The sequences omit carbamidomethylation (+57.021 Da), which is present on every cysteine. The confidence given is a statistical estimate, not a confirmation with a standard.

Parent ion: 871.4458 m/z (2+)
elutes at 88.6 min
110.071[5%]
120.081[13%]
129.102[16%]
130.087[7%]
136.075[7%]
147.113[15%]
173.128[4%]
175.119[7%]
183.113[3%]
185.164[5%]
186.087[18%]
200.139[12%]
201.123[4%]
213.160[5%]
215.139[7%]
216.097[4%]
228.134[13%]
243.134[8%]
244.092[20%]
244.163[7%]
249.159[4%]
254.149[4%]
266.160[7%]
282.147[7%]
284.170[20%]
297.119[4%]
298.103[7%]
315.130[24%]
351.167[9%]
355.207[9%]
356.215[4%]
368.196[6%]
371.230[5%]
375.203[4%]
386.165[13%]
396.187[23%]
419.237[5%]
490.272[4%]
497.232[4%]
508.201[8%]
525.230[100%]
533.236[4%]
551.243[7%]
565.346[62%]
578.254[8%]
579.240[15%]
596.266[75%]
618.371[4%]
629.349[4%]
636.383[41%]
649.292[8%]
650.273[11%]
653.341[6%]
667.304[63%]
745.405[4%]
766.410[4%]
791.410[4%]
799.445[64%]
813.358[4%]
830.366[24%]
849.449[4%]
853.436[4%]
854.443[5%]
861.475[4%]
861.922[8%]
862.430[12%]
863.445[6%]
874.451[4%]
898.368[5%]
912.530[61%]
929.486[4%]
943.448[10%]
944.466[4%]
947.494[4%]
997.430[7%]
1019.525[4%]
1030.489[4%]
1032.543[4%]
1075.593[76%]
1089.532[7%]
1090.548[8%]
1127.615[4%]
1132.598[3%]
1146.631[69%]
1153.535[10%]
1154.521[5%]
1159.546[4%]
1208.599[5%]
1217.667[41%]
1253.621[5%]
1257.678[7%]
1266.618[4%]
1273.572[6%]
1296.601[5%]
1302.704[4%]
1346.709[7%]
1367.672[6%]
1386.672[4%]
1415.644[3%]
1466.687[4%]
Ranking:
* [Gln->pyro-Glu]-QVANEAAYLYAPLAHK, 0.99
Modified residues: cyclisation to pyroglutamate on the N-terminus | Elemental formula: C81H120N20O23 | Calculated monoisotopic mass: 1740.8835 Da | Share of listed intensity explained: 74% | Bonds covered: 12 of 15 | Observed mass: 1740.877 Da | Stretches of unproven order: Q1-A3, P12-L13
Peak labels: [(110.071, "imm. H"), (129.102, "y1-H2O"), (130.087, "y1-NH3"), (136.075, "imm. Y"), (147.113, "y1"), (183.113, "a2"), (186.087, "internal AN"), (216.097, "internal NE-CO"), (244.092, "internal NE"), (254.149, "a3"), (266.160, "y2-H2O"), (282.147, "b3"), (284.170, "y2"), (297.119, "internal ANE-H2O"), (315.130, "internal ANE"), (355.207, "y3"), (368.196, "a4"), (386.165, "internal ANEA"), (396.187, "b4"), (419.237, "internal PLAH"), (497.232, "a5"), (508.201, "b5-NH3"), (525.230, "b5"), (565.346, "y5"), (578.254, "b6-H2O"), (579.240, "b6-NH3"), (596.266, "b6"), (636.383, "y6"), (649.292, "b7-H2O"), (650.273, "b7-NH3"), (667.304, "b7"), (799.445, "y7"), (830.366, "b8"), (912.530, "y8"), (943.448, "b9"), (1075.593, "y9"), (1146.631, "y10"), (1159.546, "b11-H2O"), (1217.667, "y11"), (1346.709, "y12")]

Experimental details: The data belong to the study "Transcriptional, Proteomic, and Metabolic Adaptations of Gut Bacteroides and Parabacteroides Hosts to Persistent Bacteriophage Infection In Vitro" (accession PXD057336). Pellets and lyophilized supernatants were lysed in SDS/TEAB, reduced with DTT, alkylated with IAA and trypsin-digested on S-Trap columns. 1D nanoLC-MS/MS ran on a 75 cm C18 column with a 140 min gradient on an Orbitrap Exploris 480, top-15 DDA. Cleaved with trypsin. The spectra come from Orbitrap Exploris 480, and fragmentation was by HCD.